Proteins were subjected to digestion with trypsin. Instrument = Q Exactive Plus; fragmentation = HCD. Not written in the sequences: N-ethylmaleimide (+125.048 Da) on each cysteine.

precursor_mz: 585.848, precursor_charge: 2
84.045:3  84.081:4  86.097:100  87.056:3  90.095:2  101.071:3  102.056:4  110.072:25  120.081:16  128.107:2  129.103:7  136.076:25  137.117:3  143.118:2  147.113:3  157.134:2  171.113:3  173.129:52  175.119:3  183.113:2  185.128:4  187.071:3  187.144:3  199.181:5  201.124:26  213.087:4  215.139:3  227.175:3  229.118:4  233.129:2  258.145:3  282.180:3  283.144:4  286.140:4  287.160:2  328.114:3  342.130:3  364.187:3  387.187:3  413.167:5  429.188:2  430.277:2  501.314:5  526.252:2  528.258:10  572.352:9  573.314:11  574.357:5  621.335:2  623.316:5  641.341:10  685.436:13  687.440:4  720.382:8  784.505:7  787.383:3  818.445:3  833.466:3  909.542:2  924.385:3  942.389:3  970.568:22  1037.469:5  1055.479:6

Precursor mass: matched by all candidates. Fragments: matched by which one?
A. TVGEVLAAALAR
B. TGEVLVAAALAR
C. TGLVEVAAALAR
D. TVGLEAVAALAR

The peptide is TVGEVLAAALAR (A). Looking at matched b and y ions, we get 10 for A, 6 for B, 4 for C and 6 for D.

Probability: 99%
Fragment matches: 84.045 [imm. E-18]; 86.097 [imm. L/I]; 102.056 [imm. E]; 157.134 [internal LA-28]; 173.129 [a2]; 175.119 [y1]; 183.113 [b2-18]; 185.128 [internal LA]; 187.071 [internal GE]; 201.124 [b2]; 229.118 [internal EV]; 258.145 [b3]; 286.140 [internal VGE]; 387.187 [b4]; 430.277 [y4]; 501.314 [y5]; 572.352 [y6]; 685.436 [y7]; 784.505 [y8]; 970.568 [y10]